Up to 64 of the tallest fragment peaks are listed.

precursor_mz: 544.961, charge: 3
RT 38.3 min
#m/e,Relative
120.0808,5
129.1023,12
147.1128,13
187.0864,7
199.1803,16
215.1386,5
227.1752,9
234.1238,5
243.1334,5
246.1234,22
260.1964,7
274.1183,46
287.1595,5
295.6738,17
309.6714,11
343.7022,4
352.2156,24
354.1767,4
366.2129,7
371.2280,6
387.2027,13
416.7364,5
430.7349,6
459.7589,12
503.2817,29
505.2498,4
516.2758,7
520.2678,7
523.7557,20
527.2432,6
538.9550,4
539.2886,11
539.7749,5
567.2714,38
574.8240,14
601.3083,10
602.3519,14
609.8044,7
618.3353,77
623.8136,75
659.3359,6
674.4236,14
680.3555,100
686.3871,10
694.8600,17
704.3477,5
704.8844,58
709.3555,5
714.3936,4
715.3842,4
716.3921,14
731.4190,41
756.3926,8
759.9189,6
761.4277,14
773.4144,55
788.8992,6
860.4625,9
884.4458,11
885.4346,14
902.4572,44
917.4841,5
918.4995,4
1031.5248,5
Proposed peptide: NFRSLIEGNVNEIK - 99%
Chemical formula: C71H117N21O23 | Explained intensity: 46% | Bond coverage: 11 of 13 | Order not shown by the fragments: R3-S4, N11-E12
Assigned peaks:
120.0808 → Imm-F
129.1023 → y1-H2O
147.1128 → y1
199.1803 → int LI-CO
215.1386 → int IE-CO
227.1752 → int LI
234.1238 → a2
243.1334 → int IE
260.1964 → y2
309.6714 → b5++
366.2129 → b6++
371.2280 → y3-H2O
430.7349 → b7++
503.2817 → y4
505.2498 → b4
538.9550 → p-H2O+++
539.2886 → p-NH3+++
601.3083 → b5-NH3
602.3519 → y5
618.3353 → b5
686.3871 → y12++
714.3936 → b6-NH3
716.3921 → y6
731.4190 → b6
756.3926 → y7-NH3
759.9189 → y13++
773.4144 → y7
860.4625 → b7
884.4458 → y8-H2O
885.4346 → y8-NH3
902.4572 → y8
917.4841 → b8
1031.5248 → b9

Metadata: Recorded for this sample: run type: standard. Note that fragmentation was by HCD. Source: synthetic peptides.